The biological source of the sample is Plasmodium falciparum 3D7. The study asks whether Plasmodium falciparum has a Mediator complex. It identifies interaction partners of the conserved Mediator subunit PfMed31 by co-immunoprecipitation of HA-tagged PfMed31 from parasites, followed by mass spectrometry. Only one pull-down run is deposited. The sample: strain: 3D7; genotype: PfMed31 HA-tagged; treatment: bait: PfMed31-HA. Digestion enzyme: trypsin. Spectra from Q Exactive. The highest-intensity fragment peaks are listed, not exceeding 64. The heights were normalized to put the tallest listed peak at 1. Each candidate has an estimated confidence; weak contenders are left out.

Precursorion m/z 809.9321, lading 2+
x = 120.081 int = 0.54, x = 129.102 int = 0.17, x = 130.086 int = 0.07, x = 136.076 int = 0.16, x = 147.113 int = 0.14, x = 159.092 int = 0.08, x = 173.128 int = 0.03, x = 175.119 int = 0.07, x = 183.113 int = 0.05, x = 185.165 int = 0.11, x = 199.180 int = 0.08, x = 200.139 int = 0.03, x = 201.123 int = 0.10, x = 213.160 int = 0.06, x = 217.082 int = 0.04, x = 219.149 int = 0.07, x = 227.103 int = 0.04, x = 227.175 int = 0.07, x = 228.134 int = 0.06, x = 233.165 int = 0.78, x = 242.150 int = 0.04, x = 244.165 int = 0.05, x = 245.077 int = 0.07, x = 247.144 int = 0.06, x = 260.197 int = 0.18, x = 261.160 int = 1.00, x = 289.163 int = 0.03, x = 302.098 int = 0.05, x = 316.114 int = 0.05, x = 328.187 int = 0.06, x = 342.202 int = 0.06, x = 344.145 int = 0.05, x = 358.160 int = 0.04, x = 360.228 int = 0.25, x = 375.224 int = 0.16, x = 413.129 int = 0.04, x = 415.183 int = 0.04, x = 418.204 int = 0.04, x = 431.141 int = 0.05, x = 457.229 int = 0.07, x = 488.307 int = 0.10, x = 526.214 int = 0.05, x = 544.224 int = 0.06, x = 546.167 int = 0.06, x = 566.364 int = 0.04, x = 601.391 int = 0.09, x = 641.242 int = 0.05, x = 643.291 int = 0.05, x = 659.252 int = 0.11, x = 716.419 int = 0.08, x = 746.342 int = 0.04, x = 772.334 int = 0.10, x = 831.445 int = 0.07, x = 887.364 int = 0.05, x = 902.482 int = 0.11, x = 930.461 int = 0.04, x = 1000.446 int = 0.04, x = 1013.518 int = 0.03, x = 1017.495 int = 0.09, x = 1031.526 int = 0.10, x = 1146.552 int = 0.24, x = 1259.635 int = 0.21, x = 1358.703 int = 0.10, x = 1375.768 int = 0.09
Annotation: 261.160 = b2, 233.165 = a2, 120.081 = imm(F), 360.228 = b3, 1146.552 = y10, 1259.635 = y11, 260.197 = y2, 129.102 = y1-H2O, 375.224 = y3, 147.113 = y1, 902.482 = y8, 185.165 = internal-VL-CO, 488.307 = y4, 1358.703 = y12, 1031.526 = y9, 601.391 = y5, 716.419 = y6, 130.086 = y1-NH3, 831.445 = y7, 219.149 = internal-FV-CO, 245.077 = internal-DE, 457.229 = internal-VLDE, 247.144 = internal-FV, 342.202 = internal-DLI, 213.160 = internal-VL, 328.187 = internal-VLD, 344.145 = internal-DDL, 302.098 = internal-ADD, 431.141 = internal-DEAD, 316.114 = internal-DEA, 358.160 = internal-LDE, 415.183 = internal-ADDL, 217.082 = internal-DE-CO, 1013.518 = y9-H2O
Leading candidate: LFVLDEADDLIDIK (99%)
Error: -0.3 ppm
Explained intensity: 74%
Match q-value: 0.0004
Organism: Plasmodium falciparum
Neutral mass: 1617.850 Da
Residues whose order the peaks leave open: L1-F2
Probably mixed in: ILSVDGIGEIANNLSALNVDENR, charge 3, m/z 809.42; its peaks: 175.119 = y1, 227.175 = b2, 289.163 = y2, 418.204 = y3, 746.342 = y6, 930.461 = y8, 1017.495 = y9